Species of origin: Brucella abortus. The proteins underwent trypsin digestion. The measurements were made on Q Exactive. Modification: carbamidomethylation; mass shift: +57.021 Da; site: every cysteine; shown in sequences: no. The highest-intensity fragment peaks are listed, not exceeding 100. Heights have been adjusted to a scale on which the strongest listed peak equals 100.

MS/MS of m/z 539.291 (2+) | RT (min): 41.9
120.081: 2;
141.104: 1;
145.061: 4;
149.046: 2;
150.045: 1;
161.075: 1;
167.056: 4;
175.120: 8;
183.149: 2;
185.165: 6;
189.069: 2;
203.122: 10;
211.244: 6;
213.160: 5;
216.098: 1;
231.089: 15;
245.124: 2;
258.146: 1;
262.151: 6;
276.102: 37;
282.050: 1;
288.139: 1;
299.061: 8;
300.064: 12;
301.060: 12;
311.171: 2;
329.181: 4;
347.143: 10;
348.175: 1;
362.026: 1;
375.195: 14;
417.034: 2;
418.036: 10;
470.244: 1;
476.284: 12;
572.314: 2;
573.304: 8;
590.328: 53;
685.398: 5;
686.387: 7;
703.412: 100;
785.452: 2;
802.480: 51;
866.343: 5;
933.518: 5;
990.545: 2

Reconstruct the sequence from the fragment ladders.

Taking the precursor at m/z 539.291 with its charge of 2+, we get a neutral mass of 1076.567 Da.

y fragments, read from the C-terminus, starting with one water and one proton (19.018):
y1 175.120: +156.102 = R
y2 262.151: +87.031 = S
y4 476.284: +214.133 = a gap that may be L/I + T (this step gives no order)
y5 590.328: +114.044 = N
y6 703.412: +113.084 = L/I
y7 802.480: +99.068 = V
y8 933.518: +131.038 = M
y9 990.545: +57.027 = G
Going from the last y ion to the whole peptide (MH+): 87.03 = S

Reading the b ions from the N-terminus, with a proton (1.007) as the start:
b2 145.061: +144.054 = a gap that may be G + S (this step gives no order)
b3 276.102: +131.041 = M

That gives SGMVLN<gap 214.133>SR; these steps do not settle the rest. L stands for leucine or isoleucine, which have the same mass.

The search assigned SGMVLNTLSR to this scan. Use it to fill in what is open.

Gap 214.133 -> TL (214.132)
Calculated mass 1076.565 Da; observed 1076.567 Da.

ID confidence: firm
Labelled peaks:
ion	m/z
y1	175.120
y2	262.151
y4	476.284
y5	590.328
y6	703.412
y7	802.480
y8	933.518
y9	990.545
b2	145.061
b3	276.102
y2-NH3	245.124
y5-H2O	572.314
y5-NH3	573.304
y6-H2O	685.398
y6-NH3	686.387
y7-NH3	785.452
b5-H2O	470.244
GM-CO internal	161.075
VL-CO internal	185.165
GM internal	189.069
VL internal	213.160
NT internal	216.098
GMV internal	288.139
LNT-H2O internal	311.171
LNT internal	329.181